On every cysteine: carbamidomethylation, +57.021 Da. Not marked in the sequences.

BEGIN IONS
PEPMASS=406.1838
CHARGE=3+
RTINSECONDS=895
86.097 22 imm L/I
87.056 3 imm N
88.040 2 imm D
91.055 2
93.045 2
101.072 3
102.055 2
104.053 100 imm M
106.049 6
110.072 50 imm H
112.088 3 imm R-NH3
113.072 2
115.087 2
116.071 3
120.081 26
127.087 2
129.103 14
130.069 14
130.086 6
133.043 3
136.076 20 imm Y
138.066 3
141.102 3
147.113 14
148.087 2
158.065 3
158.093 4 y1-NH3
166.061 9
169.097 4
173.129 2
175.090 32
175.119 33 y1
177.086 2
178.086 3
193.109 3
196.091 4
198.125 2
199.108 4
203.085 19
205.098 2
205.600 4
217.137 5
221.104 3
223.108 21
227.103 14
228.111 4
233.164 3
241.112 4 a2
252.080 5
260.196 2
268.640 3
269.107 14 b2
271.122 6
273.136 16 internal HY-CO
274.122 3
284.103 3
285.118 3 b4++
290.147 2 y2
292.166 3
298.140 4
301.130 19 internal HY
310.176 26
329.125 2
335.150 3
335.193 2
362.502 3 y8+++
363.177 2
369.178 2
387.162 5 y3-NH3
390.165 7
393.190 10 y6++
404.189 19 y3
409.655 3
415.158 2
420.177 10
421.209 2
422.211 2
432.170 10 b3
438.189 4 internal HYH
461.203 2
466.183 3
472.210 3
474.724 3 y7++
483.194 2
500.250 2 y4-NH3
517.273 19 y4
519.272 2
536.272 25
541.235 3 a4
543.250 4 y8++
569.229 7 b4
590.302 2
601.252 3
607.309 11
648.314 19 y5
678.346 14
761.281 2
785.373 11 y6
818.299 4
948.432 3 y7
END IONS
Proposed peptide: MHYHMINDR
Match probability: 99%
Calculated mass: 1215.5277 Da
Bonds covered: 8 of 8
Neutral mass: 1215.530 Da
Order not shown by the fragments: none
Another precursor seems to contribute: MAAPEYK (2+, m/z 405.20): y1 147.113, b2 203.085, b3 274.122, y2 310.176, y4 536.272, y5 607.309, y6 678.346

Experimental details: The sample was digested using trypsin. MS2 fragmentation method: HCD.